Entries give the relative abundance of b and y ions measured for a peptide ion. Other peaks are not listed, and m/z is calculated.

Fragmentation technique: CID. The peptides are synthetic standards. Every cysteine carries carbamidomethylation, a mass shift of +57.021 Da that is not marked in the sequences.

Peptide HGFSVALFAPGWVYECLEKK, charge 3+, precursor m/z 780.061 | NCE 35
259.171 : 2 y4++ | 275.208 : 52 y2+ | 300.150 : 3 b6++ | 339.186 : 6 y5++ | 342.156 : 50 b3+ | 356.692 : 23 b7++ | 404.250 : 17 y3+ | 429.188 : 17 b4+ |
430.227 : 75 b8++ | 465.745 : 48 b9++ | 485.239 : 37 y7++ | 514.272 : 6 b10++ | 517.334 : 19 y4+ | 528.257 : 66 b5+ | 534.773 : 36 y8++ | 599.294 : 146 b6+ |
627.813 : 43 y9++ | 635.822 : 48 b12++ | 677.365 : 98 y5+ | 685.356 : 27 b13++ | 704.850 : 1000 y11++ | 712.378 : 353 b7+ | 740.369 : 240 y12++ | 806.408 : 55 y6+ |
813.903 : 127 y13++ | 831.409 : 23 b15++ | 859.446 : 249 b8+ | 870.445 : 100 y14++ | 905.963 : 271 y15++ | 911.424 : 8 b16++ | 930.483 : 669 b9+ | 955.498 : 107 y16++ |
967.967 : 11 b17++ | 969.471 : 284 y7+ | 999.014 : 302 y17++ | 1068.539 : 145 y8+ | 1072.548 : 370 y18++ | 1084.557 : 87 b11+ | 1096.535 : 6 b19++ | 1101.059 : 369 y19++ |
1254.619 : 40 y9+ | 1270.637 : 48 b12+ | 1311.640 : 62 y10+ | 1369.705 : 25 b13+ | 1408.693 : 320 y11+ | 1479.730 : 41 y12+ | 1532.769 : 4 b14+ | 1626.798 : 14 y13+ |
1661.811 : 3 b15+ | 1739.883 : 2 y14+ | 1810.920 : 1 y15+ | 1821.842 : 1 b16+ | 1934.926 : 2 b17+

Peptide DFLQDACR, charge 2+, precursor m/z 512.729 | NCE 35
175.119 : 89 y1+ | 261.110 : 2 y4++ | 263.103 : 588 b2+ | 325.140 : 30 y5++ | 335.150 : 134 y2+ | 376.187 : 522 b3+ | 381.682 : 535 y6++ | 406.187 : 168 y3+ |
455.216 : 46 y7++ | 504.245 : 525 b4+ | 521.214 : 611 y4+ | 619.272 : 93 b5+ | 649.272 : 1000 y5+ | 690.309 : 84 b6+ | 762.356 : 651 y6+ | 850.340 : 94 b7+

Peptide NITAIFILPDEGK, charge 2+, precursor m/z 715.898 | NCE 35
204.134 : 4 y2+ | 228.134 : 48 b2+ | 329.182 : 24 b3+ | 333.177 : 22 y3+ | 386.216 : 1 y7++ | 400.219 : 85 b4+ | 448.204 : 16 y4+ | 513.303 : 221 b5+ |
516.292 : 8 y9++ | 545.257 : 1000 y5+ | 602.335 : 50 y11++ | 658.341 : 696 y6+ | 660.372 : 212 b6+ | 771.425 : 362 y7+ | 773.456 : 428 b7+ | 886.540 : 661 b8+ |
918.493 : 693 y8+ | 983.592 : 12 b9+ | 1031.577 : 242 y9+ | 1098.619 : 13 b10+ | 1102.614 : 107 y10+ | 1203.662 : 319 y11+ | 1227.662 : 55 b11+ | 1284.683 : 5 b12+ |
1316.746 : 1 y12+

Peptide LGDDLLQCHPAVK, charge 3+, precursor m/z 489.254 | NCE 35
147.113 : 5 y1+ | 159.113 : 1 y3++ | 171.113 : 31 b2+ | 207.639 : 1 y4++ | 246.181 : 3 y2+ | 276.169 : 1 y5++ | 286.140 : 18 b3+ | 317.218 : 2 y3+ |
356.184 : 15 y6++ | 401.167 : 38 b4+ | 414.271 : 39 y4+ | 420.213 : 32 y7++ | 476.755 : 132 y8++ | 514.251 : 30 b5+ | 526.745 : 4 b9++ | 533.297 : 118 y9++ |
551.330 : 15 y5+ | 575.271 : 2 b10++ | 590.811 : 121 y10++ | 610.790 : 9 b11++ | 627.335 : 15 b6+ | 648.324 : 545 y11++ | 660.324 : 30 b12++ | 676.835 : 1000 y12++ |
711.361 : 33 y6+ | 755.393 : 4 b7+ | 839.419 : 22 y7+ | 915.424 : 1 b8+ | 952.503 : 6 y8+ | 1052.483 : 2 b9+ | 1149.536 : 4 b10+

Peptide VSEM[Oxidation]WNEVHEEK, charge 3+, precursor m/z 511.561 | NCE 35
147.113 : 2 y1+ | 187.108 : 50 b2+ | 203.103 : 3 y3++ | 271.632 : 10 y4++ | 276.155 : 38 y2+ | 316.150 : 3 b3+ | 321.166 : 25 y5++ | 385.688 : 6 y6++ |
405.198 : 11 y3+ | 442.709 : 19 y7++ | 463.186 : 20 b4+ | 535.749 : 78 y8++ | 542.257 : 55 y4+ | 564.743 : 8 b9++ | 609.266 : 135 y9++ | 629.264 : 88 b10++ |
641.325 : 51 y5+ | 649.265 : 10 b5+ | 673.788 : 571 y10++ | 693.785 : 13 b11++ | 717.304 : 1000 y11++ | 763.308 : 7 b6+ | 770.368 : 12 y6+ | 884.411 : 9 y7+ |
892.351 : 19 b7+ | 991.419 : 3 b8+ | 1070.490 : 8 y8+ | 1217.526 : 1 y9+ | 1257.521 : 1 b10+

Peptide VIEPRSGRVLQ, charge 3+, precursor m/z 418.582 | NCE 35
147.076 : 69 y1+ | 213.160 : 125 b2+ | 258.169 : 3 y4++ | 260.160 : 39 y2+ | 298.182 : 6 b5++ | 330.195 : 2 y6++ | 342.202 : 30 b3+ | 359.229 : 3 y3+ |
370.208 : 22 b7++ | 408.246 : 6 y7++ | 439.255 : 2 b4+ | 448.259 : 13 b8++ | 456.772 : 271 y8++ | 497.793 : 16 b9++ | 515.330 : 12 y4+ | 521.294 : 1000 y9++ |
554.335 : 60 b10++ | 572.352 : 4 y5+ | 577.836 : 237 y10++ | 595.356 : 1 b5+ | 659.383 : 2 y6+ | 739.410 : 1 b7+ | 994.579 : 1 b9+

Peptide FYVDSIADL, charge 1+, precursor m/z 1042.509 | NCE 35
311.139 : 35 b2+ | 318.166 : 10 y3+ | 410.207 : 39 b3+ | 431.250 : 21 y4+ | 518.282 : 68 y5+ | 525.234 : 270 b4+ | 612.266 : 115 b5+ | 633.309 : 92 y6+ |
725.350 : 641 b6+ | 732.377 : 139 y7+ | 796.388 : 432 b7+ | 895.441 : 13 y8+ | 911.415 : 1000 b8+

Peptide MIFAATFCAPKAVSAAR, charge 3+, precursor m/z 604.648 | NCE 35
175.119 : 14 y1+ | 245.132 : 312 b2+ | 246.156 : 48 y2+ | 252.150 : 3 y5++ | 317.193 : 19 y3+ | 351.716 : 19 y7++ | 392.200 : 172 b3+ | 400.243 : 63 y8++ |
404.225 : 46 y4+ | 435.761 : 160 y9++ | 463.237 : 192 b4+ | 503.294 : 68 y5+ | 515.777 : 133 y10++ | 534.274 : 209 b5+ | 574.331 : 152 y6+ | 589.311 : 617 y11++ |
619.807 : 77 b11++ | 635.322 : 143 b6+ | 639.835 : 748 y12++ | 655.325 : 65 b12++ | 675.353 : 1000 y13++ | 702.426 : 150 y7+ | 710.872 : 492 y14++ | 748.375 : 80 b14++ |
782.391 : 129 b7+ | 783.894 : 242 b15++ | 799.478 : 238 y8+ | 840.948 : 213 y16++ | 870.516 : 10 y9+ | 942.421 : 29 b8+ | 1013.458 : 26 b9+ | 1110.511 : 24 b10+

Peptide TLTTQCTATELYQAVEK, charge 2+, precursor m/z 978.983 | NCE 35
276.155 : 15 y2+ | 316.187 : 31 b3+ | 375.224 : 152 y3+ | 417.234 : 16 b4+ | 446.261 : 307 y4+ | 490.258 : 4 y8++ | 540.782 : 13 y9++ | 545.293 : 117 b5+ |
574.320 : 378 y5+ | 576.301 : 22 y10++ | 705.324 : 117 b6+ | 737.383 : 820 y6+ | 770.869 : 169 y13++ | 806.371 : 79 b7+ | 821.393 : 392 y14++ | 850.467 : 743 y7+ |
871.917 : 1000 y15++ | 877.408 : 122 b8+ | 928.459 : 34 y16++ | 1080.557 : 937 y9+ | 1107.499 : 209 b10+ | 1151.594 : 609 y10+ | 1220.583 : 180 b11+ | 1252.642 : 603 y11+ |
1383.646 : 145 b12+ | 1412.673 : 874 y12+ | 1511.705 : 151 b13+ | 1540.731 : 176 y13+ | 1582.742 : 124 b14+ | 1641.779 : 105 y14+ | 1681.810 : 171 b15+ | 1742.827 : 38 y15+ |
1810.853 : 68 b16+

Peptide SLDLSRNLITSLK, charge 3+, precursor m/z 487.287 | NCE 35
147.113 : 1 y1+ | 174.118 : 7 y3++ | 201.123 : 74 b2+ | 224.642 : 1 y4++ | 260.197 : 1 y2+ | 281.184 : 4 y5++ | 316.150 : 31 b3+ | 336.687 : 15 b6++ |
337.726 : 3 y6++ | 347.229 : 5 y3+ | 393.709 : 11 b7++ | 394.747 : 7 y7++ | 429.234 : 12 b4+ | 448.277 : 64 y4+ | 450.251 : 83 b8++ | 472.798 : 14 y8++ |
506.793 : 26 b9++ | 516.266 : 74 b5+ | 516.314 : 74 y9++ | 557.317 : 3 b10++ | 561.361 : 79 y5+ | 572.856 : 93 y10++ | 600.833 : 2 b11++ | 630.370 : 1000 y11++ |
672.367 : 4 b6+ | 674.445 : 8 y6+ | 686.912 : 13 y12++ | 786.410 : 8 b7+ | 788.488 : 12 y7+ | 899.495 : 10 b8+ | 1012.579 : 1 b9+ | 1031.621 : 1 y9+ |
1200.658 : 1 b11+

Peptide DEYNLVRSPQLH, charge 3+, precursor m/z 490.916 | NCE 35
156.077 : 7 y1+ | 199.113 : 19 y3++ | 245.077 : 150 b2+ | 247.640 : 6 y4++ | 269.161 : 4 y2+ | 291.156 : 2 y5++ | 369.206 : 70 y6++ | 397.219 : 1 y3+ |
408.140 : 22 b3+ | 418.741 : 164 y7++ | 445.722 : 26 b7++ | 475.283 : 86 y8++ | 494.272 : 3 y4+ | 522.183 : 9 b4+ | 532.304 : 252 y9++ | 537.764 : 3 b9++ |
581.304 : 35 y5+ | 601.794 : 2 b10++ | 613.836 : 1000 y10++ | 635.267 : 18 b5+ | 658.336 : 9 b11++ | 678.357 : 9 y11++ | 734.336 : 7 b6+ | 737.405 : 2 y6+ |
836.474 : 1 y7+ | 890.437 : 1 b7+ | 949.558 : 1 y8+ | 977.469 : 1 b8+ | 1074.521 : 1 b9+ | 1202.580 : 1 b10+